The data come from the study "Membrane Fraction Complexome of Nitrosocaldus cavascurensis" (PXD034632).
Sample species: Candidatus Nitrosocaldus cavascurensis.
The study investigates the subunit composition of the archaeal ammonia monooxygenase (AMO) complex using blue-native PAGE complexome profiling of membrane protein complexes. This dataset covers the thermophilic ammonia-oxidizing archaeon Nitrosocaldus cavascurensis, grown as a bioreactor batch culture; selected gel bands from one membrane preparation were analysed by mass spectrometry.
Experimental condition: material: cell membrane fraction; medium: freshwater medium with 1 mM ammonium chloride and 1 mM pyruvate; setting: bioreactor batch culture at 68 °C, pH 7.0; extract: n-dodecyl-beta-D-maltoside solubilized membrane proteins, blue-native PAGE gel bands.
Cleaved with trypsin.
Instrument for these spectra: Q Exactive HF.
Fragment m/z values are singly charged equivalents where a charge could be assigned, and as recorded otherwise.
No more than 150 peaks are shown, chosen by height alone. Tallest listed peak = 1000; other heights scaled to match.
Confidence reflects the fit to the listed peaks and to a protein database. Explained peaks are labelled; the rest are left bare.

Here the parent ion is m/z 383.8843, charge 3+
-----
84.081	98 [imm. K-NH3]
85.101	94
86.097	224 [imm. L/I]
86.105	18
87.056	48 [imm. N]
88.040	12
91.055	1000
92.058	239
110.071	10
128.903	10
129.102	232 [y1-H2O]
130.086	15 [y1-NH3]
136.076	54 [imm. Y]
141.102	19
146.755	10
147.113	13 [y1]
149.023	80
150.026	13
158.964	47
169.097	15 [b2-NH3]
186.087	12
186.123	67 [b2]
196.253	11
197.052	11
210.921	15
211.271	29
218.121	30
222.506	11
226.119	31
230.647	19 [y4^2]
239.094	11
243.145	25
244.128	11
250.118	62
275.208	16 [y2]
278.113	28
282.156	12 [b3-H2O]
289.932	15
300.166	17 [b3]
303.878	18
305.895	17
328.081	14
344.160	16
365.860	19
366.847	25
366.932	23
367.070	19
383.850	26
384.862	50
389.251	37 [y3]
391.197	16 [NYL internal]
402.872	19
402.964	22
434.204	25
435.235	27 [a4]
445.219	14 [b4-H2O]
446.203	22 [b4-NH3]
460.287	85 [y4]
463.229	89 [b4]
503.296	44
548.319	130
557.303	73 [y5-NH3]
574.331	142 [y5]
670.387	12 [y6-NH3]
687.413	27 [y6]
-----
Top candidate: GKNYLNANKK 0.99
Mods: none
Share of listed intensity explained: 37%
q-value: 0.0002
Protein's organism: Candidatus Nitrosocaldus